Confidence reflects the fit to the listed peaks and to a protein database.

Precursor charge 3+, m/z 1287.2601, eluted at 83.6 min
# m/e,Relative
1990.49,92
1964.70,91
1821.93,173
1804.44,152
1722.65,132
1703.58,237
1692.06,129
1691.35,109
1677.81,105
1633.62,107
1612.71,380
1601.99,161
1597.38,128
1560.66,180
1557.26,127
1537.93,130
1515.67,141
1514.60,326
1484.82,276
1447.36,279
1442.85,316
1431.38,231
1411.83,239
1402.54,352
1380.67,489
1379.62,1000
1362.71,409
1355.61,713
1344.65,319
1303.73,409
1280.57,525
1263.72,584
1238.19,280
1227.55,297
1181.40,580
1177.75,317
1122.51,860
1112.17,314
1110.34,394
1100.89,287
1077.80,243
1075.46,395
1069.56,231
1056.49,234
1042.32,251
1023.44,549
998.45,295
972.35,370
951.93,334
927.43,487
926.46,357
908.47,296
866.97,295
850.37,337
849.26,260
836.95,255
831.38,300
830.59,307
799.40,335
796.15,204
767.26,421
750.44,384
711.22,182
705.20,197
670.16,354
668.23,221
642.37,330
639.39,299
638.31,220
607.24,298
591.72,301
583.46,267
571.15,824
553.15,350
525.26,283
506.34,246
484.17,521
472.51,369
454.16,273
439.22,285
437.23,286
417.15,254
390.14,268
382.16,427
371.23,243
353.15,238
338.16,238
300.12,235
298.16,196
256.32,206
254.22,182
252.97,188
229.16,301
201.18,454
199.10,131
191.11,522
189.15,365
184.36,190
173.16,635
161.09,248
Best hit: QEPVANGAGNGDAVVPTNEEVEKAEEVSMETATVESTA
Reliability: very likely
Monoisotopic mass: 3858.7589 Da
Error: -0.1 ppm
Bond coverage: 12 of 37
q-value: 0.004
Stretches of unproven order: Q1-V4, G7-A8, G9-D12, P16-M29, E30-A32, V34-S36, T37-A38
What each peak is: 191.11 (y2), 338.16 (b3-NH3), 437.23 (b4-NH3), 454.16 (b4), 506.34 (y5), 525.26 (b5), 607.24 (y6), 639.39 (b6), 668.23 (a7), 767.26 (b8), 908.47 (y9), 1110.34 (b12), 1181.40 (b13), 1280.57 (b14), 1379.62 (b15), 1380.67 (b15 iso1), 1560.66 (b17-NH3), 1677.81 (b33++), 1703.58 (y34++)

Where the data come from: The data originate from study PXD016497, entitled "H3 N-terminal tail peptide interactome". Species sampled: Xenopus laevis. Proteins were digested with trypsin. The measurements used Orbitrap Fusion as the mass spectrometer and HCD for fragmentation. Fragment tolerance: 0.5 m/z.